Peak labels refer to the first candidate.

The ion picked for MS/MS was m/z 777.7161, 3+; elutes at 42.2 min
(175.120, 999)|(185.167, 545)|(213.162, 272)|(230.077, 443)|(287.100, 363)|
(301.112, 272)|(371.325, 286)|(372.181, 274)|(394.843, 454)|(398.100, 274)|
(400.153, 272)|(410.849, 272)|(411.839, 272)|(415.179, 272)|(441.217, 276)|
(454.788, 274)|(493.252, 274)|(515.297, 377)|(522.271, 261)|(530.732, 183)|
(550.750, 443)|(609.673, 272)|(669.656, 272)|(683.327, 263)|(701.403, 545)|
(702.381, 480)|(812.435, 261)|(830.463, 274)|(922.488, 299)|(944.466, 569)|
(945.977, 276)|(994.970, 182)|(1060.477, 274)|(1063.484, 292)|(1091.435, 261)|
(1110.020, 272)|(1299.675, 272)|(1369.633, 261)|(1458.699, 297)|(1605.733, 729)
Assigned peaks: 175.120 [y1 +R]; 701.403 [y6]; 944.466 [y8 +NE]; 213.162 [b2 +IV]; 812.435 [y7-H2O]; 1369.633 [b13-H2O]; 185.167 [a2]; 287.100 [internal-NDG]; 301.112 [internal-DGQ]
Proposed peptide: IVNDGQVMASTDRNEGEIQVR (prob. 0.60)

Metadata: The sample was taken from Corynebacterium glutamicum ATCC 13032. Experimental condition: strain: ATCC 13032; genotype: wild type; material: cells; medium: glucose minimal medium; time: late exponential phase; treatment: regular iron; dose: 36 µM iron. Digestion protease: trypsin. Mass spectrometer used: TripleTOF 6600.